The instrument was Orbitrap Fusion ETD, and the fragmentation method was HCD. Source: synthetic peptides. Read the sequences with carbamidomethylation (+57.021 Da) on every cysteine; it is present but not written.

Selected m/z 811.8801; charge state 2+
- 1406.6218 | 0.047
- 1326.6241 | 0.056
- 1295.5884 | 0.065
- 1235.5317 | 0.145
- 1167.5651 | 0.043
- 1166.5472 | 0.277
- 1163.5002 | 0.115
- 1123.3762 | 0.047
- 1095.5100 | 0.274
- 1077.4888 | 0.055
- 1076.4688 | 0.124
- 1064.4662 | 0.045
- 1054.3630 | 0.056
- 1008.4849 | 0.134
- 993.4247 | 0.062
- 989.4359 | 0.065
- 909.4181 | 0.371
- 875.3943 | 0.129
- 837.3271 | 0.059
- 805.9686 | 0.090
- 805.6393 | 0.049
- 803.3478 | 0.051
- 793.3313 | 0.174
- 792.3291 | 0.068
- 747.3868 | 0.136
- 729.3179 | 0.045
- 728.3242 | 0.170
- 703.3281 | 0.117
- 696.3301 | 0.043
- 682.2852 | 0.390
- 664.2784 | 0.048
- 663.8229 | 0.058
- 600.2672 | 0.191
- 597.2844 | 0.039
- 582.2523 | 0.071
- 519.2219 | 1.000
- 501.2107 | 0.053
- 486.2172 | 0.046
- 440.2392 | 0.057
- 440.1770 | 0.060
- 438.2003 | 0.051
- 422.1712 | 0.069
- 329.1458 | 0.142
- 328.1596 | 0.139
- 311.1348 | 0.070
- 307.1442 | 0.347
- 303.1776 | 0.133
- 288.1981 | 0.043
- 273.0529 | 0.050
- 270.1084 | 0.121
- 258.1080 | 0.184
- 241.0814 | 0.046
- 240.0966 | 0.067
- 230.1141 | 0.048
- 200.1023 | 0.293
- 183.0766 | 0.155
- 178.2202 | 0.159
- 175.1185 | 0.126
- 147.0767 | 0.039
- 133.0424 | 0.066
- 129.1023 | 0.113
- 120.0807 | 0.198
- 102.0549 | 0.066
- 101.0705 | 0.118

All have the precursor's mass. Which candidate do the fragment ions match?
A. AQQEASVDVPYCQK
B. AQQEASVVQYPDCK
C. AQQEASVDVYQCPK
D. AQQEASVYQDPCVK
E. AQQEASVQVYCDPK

B, sequence AQQEASVVQYPDCK.

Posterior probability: 99%
Marked peaks: 101.0705 Q immonium | 102.0549 E immonium | 129.1023 y1-H2O | 133.0424 C(cam) immonium | 183.0766 b2-NH3 | 200.1023 b2 | 230.1141 internal-QE-CO | 240.0966 internal-QE-H2O | 258.1080 internal-QE | 307.1442 y2 | 311.1348 b3-NH3 | 328.1596 b3 | 329.1458 internal-QEA | 422.1712 y3 | 440.1770 b4-NH3 | 501.2107 y4-H2O | 519.2219 y4 | 664.2784 y5-H2O | 682.2852 y5 | 696.3301 b7-H2O | 703.3281 y12-H2O²⁺ | 792.3291 y6-H2O | 909.4181 y7 | 1008.4849 y8 | 1095.5100 y9 | 1166.5472 y10 | 1167.5651 y10 13C | 1295.5884 y11 | 1406.6218 y12-NH3